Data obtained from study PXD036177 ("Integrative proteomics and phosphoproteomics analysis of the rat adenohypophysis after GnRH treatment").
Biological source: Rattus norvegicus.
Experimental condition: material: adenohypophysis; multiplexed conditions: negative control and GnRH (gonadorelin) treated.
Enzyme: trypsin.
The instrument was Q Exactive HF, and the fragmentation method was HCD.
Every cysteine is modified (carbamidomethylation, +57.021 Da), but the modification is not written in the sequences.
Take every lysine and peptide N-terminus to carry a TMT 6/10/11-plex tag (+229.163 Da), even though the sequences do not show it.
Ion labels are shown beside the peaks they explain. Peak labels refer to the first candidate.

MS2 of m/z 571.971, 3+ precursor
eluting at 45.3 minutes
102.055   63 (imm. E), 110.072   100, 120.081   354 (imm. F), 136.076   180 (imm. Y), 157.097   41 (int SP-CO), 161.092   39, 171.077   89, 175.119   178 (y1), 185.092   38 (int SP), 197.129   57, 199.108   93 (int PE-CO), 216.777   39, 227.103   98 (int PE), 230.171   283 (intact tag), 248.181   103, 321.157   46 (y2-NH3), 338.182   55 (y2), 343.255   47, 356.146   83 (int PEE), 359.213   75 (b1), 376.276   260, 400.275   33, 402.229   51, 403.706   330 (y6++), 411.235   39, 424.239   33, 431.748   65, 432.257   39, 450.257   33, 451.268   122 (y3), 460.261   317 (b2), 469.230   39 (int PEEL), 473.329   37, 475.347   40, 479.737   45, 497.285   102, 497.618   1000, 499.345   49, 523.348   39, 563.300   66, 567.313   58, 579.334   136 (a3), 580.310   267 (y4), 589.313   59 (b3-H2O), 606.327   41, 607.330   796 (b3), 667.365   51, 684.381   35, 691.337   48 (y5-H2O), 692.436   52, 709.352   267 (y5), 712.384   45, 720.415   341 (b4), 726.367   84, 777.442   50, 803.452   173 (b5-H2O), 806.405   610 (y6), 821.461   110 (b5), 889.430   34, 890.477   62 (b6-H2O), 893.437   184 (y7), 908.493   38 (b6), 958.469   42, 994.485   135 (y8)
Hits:
1) ETFLTSPEELYR, confident, 99%
Bond coverage: 11 of 11 | Residues whose order the peaks leave open: none